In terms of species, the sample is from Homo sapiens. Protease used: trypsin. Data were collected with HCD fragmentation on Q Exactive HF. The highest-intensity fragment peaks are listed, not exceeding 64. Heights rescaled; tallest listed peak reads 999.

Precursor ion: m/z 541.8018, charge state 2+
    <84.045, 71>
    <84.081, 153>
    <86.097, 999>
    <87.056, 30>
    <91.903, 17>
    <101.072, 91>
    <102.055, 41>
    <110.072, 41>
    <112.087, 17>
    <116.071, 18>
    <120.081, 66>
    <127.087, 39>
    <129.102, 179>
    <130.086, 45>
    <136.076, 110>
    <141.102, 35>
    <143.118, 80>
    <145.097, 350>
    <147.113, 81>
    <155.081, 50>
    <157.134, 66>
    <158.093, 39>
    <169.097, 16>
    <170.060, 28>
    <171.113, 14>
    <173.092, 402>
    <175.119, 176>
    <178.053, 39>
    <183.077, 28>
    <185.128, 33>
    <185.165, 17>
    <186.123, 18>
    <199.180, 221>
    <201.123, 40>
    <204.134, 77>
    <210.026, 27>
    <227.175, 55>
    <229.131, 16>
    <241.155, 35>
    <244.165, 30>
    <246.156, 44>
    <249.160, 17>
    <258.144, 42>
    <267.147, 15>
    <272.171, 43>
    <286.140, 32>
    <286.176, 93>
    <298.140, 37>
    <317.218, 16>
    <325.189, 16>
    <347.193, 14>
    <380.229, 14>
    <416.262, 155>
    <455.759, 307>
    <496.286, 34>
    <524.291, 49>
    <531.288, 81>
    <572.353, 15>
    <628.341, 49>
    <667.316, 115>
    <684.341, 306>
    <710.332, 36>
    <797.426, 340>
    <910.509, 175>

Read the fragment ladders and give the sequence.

From precursor m/z 541.8018 and charge 2+, the neutral mass comes to 1081.589 Da.

y series, read from the C-terminus, beginning at water plus a proton (19.018):
y1 175.119: +156.101 = R
y2 246.156: +71.037 = A
y4 416.262: +170.106 = perhaps A + V, or G + L/I (order unknown)
y5 531.288: +115.026 = D
y6 684.341: +153.053 = H(+15.99)
y7 797.426: +113.085 = L/I
y8 910.509: +113.083 = L/I
From the end of the y ladder to the whole peptide (MH+): 172.09 = perhaps A + T (order unknown)

b ladder from the N-terminus, baseline proton = 1.007:
b2 173.092: +172.085 = perhaps A + T (order unknown)
b3 286.176: +113.084 = L/I

Reading, N- to C-terminus: <gap 172.085>LLH[Oxidation]D<gap 170.106>AR (unresolved stretches are given as masses). Read L as L or I.

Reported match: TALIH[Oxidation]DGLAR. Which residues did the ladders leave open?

Gap 172.085 -> TA (172.085)
Gap 170.106 -> GL (170.106)
The whole peptide comes to 1081.588 Da, against 1081.589 measured.

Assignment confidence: 90%
Identified fragments:
mz,ion
86.097,immonium L/I
173.092,b2
145.097,a2
797.426,y7
455.759,y8^2+
684.341,y6
199.180,int. LI-CO
175.119,y1
910.509,y8
416.262,y4
667.316,y6-NH3
286.176,b3
531.288,y5
143.118,int. GL-CO
157.134,int. AL-CO
227.175,int. LI
155.081,b2-H2O
246.156,y2
110.072,immonium H
158.093,y1-NH3
185.128,int. AL
286.140,int. DGL
112.087,immonium R-NH3
229.131,y2-NH3
267.147,int. IH[Oxidation]
380.229,int. LIH[Oxidation]
171.113,int. GL